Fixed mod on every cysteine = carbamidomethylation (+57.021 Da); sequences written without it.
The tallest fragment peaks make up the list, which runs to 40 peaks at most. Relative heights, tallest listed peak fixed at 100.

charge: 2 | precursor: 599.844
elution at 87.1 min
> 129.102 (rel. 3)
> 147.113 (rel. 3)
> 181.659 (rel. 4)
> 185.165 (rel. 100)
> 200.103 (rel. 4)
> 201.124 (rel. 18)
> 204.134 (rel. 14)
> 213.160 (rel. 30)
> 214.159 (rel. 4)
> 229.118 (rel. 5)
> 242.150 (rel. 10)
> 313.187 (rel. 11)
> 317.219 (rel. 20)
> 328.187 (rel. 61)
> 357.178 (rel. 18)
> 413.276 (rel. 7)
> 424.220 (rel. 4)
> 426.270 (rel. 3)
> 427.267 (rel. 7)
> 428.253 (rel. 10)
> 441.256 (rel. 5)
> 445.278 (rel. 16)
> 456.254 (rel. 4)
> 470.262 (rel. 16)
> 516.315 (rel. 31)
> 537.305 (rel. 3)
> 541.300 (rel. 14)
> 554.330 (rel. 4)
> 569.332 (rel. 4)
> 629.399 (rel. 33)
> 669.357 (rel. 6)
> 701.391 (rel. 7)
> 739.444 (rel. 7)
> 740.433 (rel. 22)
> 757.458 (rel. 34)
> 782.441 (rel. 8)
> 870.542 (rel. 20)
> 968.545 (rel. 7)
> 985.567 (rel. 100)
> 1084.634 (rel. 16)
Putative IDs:
#1 ADVVGQLAQLGK [0.95]
#2 ADVGVQLAQLGK [0.05]
Mods: none
Calculated mass: 1197.6717 Da
Explained intensity: 31%
Precursor neutral mass: 1197.673 Da
Order taken from the database: A1-G5
Explained peaks, taking the likeliest candidate: y1-18 = 129.102; y1 = 147.113; y2 = 204.134; internal QLA = 313.187; y3 = 317.219; b5-18 = 424.220; internal LAQL = 426.270; y4-18 = 427.267; y4-17 = 428.253; y4 = 445.278; y5 = 516.315; y6 = 629.399; y7-17 = 740.433; y7 = 757.458

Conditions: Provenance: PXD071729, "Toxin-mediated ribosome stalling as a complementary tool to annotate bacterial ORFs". Material from Mycobacterium tuberculosis H37Rv was analysed. Protease: trypsin. MS instrument: Orbitrap Eclipse.